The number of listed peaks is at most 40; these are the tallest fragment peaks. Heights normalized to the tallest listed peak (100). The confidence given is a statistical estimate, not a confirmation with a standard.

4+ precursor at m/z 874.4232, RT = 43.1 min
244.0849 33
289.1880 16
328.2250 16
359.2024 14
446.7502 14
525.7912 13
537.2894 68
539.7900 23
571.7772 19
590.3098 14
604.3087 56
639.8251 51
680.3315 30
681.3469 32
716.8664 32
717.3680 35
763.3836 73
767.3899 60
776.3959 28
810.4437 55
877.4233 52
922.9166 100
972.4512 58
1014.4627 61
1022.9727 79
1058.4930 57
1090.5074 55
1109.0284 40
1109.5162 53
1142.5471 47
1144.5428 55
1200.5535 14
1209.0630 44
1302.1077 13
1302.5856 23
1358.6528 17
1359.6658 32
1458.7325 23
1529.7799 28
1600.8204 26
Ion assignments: {"b3": 328.2250, "b8++": 446.7502, "y4": 537.2894, "b9++": 539.7900, "y9++": 571.7772, "b10++": 604.3087, "b11++": 639.8251, "b12-H2O++": 681.3469, "b13-H2O++": 716.8664, "b13-NH3++": 717.3680, "y6": 763.3836, "b14-H2O++": 767.3899, "b14++": 776.3959, "y7": 877.4233, "y16++": 922.9166, "y17++": 972.4512, "y18-NH3++": 1014.4627, "y18++": 1022.9727, "y19++": 1058.4930, "y20++": 1109.0284, "y9": 1142.5471, "y21++": 1144.5428, "y22-NH3++": 1200.5535, "y22++": 1209.0630, "y23++": 1302.1077}
Possible peptides:
1) ILTKPDSHWEATATVSEADNSVHQNPEPQHR 0.90
Calculated monoisotopic mass: 3493.6611 Da
Precursor error: +0.7 ppm
Explained intensity: 72%
Bonds covered: 13 of 30
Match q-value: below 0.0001
Species: Mus musculus
Measured neutral mass: 3493.664 Da
Residues the ladder does not order: I1-T3, K4-H8, S16-V22, H23-Q24, P26-E27, P28-R31

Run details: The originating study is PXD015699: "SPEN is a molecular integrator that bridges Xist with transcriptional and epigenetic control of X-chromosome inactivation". Organism of origin: Mus musculus. Proteins were proteolysed with trypsin. Fragmentation was carried out by HCD, with Q Exactive HF-X as the instrument.